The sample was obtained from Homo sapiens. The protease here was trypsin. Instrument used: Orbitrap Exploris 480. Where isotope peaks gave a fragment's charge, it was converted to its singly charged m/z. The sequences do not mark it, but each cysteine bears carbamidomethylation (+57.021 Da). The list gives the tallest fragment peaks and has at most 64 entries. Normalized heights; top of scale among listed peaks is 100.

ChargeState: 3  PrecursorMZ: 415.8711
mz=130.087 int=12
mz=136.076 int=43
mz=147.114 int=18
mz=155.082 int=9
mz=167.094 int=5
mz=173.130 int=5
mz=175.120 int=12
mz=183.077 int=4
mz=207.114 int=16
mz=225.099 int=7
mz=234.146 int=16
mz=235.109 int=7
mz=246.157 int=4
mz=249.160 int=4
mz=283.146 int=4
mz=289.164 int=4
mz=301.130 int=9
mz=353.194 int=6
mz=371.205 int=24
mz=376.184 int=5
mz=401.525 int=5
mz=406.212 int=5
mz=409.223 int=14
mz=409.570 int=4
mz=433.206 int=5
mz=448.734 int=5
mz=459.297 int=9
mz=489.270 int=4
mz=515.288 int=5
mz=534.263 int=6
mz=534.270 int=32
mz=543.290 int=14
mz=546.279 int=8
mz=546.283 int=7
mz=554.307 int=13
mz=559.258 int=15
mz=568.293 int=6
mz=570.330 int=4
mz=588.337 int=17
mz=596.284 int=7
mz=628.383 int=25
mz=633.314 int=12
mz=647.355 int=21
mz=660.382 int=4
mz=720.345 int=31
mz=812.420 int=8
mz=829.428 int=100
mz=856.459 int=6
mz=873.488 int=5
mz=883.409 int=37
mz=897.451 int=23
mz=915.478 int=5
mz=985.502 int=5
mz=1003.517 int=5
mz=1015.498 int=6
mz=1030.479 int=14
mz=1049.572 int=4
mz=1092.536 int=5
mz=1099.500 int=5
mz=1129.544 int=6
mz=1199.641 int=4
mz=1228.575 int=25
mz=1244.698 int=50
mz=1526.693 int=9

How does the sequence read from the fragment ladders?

For the precursor at m/z 415.8711 in charge state 3+, the neutral mass is 1244.591 Da.

From the C-terminus, the y series, with water plus one proton (19.018) as its origin:
y1 175.120: +156.102 = R
y2 246.157: +71.037 = A
y3 409.223: +163.066 = Y
y4 546.279: +137.056 = H
y5 633.314: +87.035 = S
y6 720.345: +87.031 = S
y7 883.409: +163.064 = Y
y8 1030.479: +147.070 = F
What remains between the final y ion and the whole peptide (MH+)? 215.12 = maybe K + S; order not shown

These singly charged ions give only part of the sequence: <215.12>FYSSHYAR.

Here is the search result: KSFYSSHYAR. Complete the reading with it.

The gap of 215.12 is KS, calculated 215.127.
Total: 1244.594 Da calculated, 1244.591 Da from the precursor.

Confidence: 99%
What each peak is:
- 136.08: immonium Y
- 175.12: y1
- 246.16: y2
- 409.22: y3
- 433.21: y7-H2O^2+
- 546.28: y4
- 559.26: y9^2+
- 633.31: y5
- 720.35: y6
- 883.41: y7
- 1030.48: y8
- 1099.50: y9-H2O